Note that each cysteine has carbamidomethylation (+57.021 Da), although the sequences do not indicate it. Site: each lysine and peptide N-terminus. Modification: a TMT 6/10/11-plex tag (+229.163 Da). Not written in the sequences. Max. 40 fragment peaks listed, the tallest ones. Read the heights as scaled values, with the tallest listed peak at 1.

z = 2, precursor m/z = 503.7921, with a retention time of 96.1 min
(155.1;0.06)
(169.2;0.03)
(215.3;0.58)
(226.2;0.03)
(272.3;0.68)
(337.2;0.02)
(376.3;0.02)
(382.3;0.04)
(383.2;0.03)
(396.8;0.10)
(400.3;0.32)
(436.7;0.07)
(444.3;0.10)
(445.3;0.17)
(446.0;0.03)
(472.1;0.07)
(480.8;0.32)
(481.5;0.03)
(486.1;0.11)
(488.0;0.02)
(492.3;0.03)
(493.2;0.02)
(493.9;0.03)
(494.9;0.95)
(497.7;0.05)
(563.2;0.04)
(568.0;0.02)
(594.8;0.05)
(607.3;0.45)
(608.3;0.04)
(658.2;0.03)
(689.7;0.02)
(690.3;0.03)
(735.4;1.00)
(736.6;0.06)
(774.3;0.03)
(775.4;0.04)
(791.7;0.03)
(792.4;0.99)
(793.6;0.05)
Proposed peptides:
  TLYQGPV: firm
Molecular formula: C44[13C]4H76N9[15N]O13
Calculated monoisotopic mass: 1005.5698 Da
Explained intensity: 79%
Cleavages seen: 4 of 6
Protein match: ceramide glucosyltransferase (PAPYR_7177, A0ABQ8UHK1)
Observed mass: 1005.570 Da
Residues whose order the peaks leave open: T1-L2, P6-V7
Matched peaks:
735.4 → b4
792.4 → b5
494.9 → precursor-H2O²⁺
272.3 → y3
215.3 → y2
607.3 → b3
400.3 → y4
444.3 → b2
736.6 → b4 13C
793.6 → b5 13C
563.2 → y5
775.4 → b5-NH3
608.3 → b3 13C
382.3 → y4-H2O

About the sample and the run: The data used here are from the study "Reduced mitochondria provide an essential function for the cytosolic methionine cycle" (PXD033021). The sample under study is from Paratrimastix pyriformis. Protein digestion was performed with trypsin. The fragmentation method was CID, and the measurements were made on Orbitrap Fusion. Fragment m/z values are accurate only to about 0.5.